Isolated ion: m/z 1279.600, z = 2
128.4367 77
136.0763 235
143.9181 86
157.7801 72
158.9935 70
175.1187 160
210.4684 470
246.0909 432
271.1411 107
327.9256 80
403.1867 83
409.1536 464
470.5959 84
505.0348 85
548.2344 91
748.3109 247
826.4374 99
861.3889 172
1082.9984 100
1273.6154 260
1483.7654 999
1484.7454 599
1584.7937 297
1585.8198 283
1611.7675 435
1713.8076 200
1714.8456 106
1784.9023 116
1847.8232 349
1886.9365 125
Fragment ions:
175.1187 → y_1 +R
548.2344 → y_4 +EED
748.3109 → y_6 +AE
861.3889 → y_7 +I
1273.6154 → y_11
1483.7654 → y_13 +PL
1584.7937 → y_14 +T
1784.9023 → y_16 +AE
246.0909 → b_2 +MN
409.1536 → b_3 +Y
136.0763 → Y immonium
Possible sequences:
1. MNYYTTAETPLGELIIAEEEDR | very likely
Modified residues: none | Elemental formula: C111H172N26O41S | Calculated mass: 2557.1894 Da | Explained intensity: 50% | Protein: Methylated-DNA--protein-cysteine methyltransferase, constitutive (ogt, P11742) | Neutral mass: 2557.185 Da

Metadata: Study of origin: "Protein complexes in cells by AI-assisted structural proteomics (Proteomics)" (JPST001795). Organism: Bacillus subtilis subsp. subtilis str. 168. Conditions of this sample: strain: 168. The digesting enzyme was trypsin. The mass spectrometer was Q Exactive.